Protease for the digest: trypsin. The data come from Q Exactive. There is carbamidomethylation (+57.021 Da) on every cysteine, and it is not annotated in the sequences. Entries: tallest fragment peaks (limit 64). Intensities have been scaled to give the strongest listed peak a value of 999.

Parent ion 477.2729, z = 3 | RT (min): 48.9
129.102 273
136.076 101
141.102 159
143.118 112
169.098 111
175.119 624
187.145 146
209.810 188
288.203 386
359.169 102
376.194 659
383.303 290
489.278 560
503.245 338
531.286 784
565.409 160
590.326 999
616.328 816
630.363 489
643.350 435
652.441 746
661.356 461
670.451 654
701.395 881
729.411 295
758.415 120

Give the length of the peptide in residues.
Length: 13 residues.

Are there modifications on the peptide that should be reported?
None to report.

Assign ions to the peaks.
y(1) = 175.12 | y(2) = 288.20 | b(5) = 503.25 | y(4) = 531.29 | b(6) = 616.33 | y(5) = 630.36 | y(6) = 701.40 | b(7) = 729.41

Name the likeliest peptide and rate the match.
KSTGEILAVNEIR 0.99

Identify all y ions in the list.
y1, y2, y4, y5 and y6.